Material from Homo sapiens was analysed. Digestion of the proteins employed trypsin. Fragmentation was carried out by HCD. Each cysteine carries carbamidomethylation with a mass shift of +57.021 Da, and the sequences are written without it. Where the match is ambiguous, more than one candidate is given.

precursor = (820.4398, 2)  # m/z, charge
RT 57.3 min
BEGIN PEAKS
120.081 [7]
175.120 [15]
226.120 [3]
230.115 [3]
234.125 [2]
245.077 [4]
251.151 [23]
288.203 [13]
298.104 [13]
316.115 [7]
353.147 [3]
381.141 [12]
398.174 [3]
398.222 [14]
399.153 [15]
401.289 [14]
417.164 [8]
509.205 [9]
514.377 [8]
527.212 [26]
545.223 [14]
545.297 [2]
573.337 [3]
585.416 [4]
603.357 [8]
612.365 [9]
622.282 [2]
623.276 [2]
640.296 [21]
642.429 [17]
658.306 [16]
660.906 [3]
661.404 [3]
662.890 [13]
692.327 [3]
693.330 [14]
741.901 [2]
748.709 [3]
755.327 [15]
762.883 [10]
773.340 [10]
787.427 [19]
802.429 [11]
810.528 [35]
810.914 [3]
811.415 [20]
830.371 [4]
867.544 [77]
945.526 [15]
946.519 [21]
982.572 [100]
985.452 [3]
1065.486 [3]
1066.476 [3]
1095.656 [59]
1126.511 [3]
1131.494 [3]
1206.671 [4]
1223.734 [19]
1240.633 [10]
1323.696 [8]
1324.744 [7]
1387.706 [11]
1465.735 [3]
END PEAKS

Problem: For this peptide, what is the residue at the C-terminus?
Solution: It is arginine (R).

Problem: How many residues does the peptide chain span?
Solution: 16 residues.

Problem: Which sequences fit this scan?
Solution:
1. (carb)-SNATQLDGPAGALLLR, 90%

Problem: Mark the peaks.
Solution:
y10 982.572
y9 867.544
y11 1095.656
y8 810.528
b5-H2O 527.212
b6-H2O 640.296
y12 1223.734
y6 642.429
b6 658.306
b7-H2O 755.327
y1 175.120
y3 401.289
b5 545.223
y2 288.203
y13^2 662.890
b7 773.340
y12^2 612.365
y4 514.377
y12-H2O^2 603.357
y13 1324.744
y5 585.416
b8 830.371
y12-NH3 1206.671
GPA internal 226.120
TQ internal 230.115
b12 1126.511

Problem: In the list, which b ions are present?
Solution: b5, b6, b7, b8 and b12.